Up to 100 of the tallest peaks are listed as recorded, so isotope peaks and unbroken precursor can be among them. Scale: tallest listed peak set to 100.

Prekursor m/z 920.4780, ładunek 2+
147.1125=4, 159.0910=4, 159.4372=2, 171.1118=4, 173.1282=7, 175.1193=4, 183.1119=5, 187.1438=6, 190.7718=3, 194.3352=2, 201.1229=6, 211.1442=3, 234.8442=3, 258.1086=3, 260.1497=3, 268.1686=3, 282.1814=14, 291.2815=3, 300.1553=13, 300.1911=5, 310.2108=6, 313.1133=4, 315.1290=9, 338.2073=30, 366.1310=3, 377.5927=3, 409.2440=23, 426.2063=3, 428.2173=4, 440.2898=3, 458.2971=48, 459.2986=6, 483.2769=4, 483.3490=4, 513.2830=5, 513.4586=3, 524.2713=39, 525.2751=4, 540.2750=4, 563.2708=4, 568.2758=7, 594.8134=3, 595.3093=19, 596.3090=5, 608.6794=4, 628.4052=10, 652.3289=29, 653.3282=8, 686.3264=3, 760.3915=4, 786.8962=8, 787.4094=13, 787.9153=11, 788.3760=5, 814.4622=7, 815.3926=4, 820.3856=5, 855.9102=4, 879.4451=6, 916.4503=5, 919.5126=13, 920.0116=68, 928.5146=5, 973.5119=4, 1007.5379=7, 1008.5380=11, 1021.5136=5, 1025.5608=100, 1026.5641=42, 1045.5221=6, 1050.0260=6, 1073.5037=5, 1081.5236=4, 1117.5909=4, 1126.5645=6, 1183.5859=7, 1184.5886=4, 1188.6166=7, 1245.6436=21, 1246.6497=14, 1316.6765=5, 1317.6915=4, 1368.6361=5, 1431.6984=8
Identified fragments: 147.1125 y1; 171.1118 internal-GL; 211.1442 internal-LP; 258.1086 internal-ADA; 300.1553 internal-LAD; 310.2108 a3; 315.1290 internal-ADAG; 338.2073 b3; 409.2440 b4; 440.2898 y4-H2O; 458.2971 y4; 459.2986 y4 M+1; 513.2830 y10²⁺; 524.2713 b5; 525.2751 b5 M+1; 568.2758 internal-PNGEGL; 594.8134 y11²⁺; 595.3093 b6; 596.3090 b6 M+1; 628.4052 y6; 652.3289 b7; 653.3282 b7 M+1; 814.4622 y8; 815.3926 b8; 928.5146 y9; 1008.5380 y10-NH3; 1025.5608 y10; 1026.5641 y10 M+1; 1188.6166 y11; 1245.6436 y12; 1246.6497 y12 M+1; 1316.6765 y13; 1431.6984 y14
Top hit: [Gln->pyro-Glu]-QLLADAGYPNGEGLPTLK
Confidence: firm, 99%
Mods: cyclisation to pyroglutamate on the N-terminus; Molecular formula: C83H130N20O27; Calculated mass: 1838.9414 Da; Mass error: +0.0 ppm; Bonds covered: 11 of 17; Species: [Clostridium] asparagiforme; Neutral mass: 1838.941 Da; Residues whose order the peaks leave open: Q1-L3, G11-E12, G13-L14, P15-L17

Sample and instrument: Experimental condition: material: cell lysate; treatment: vehicle (DMSO); time: 4 h. The proteins had been digested by trypsin. Spectrometer: Orbitrap Fusion.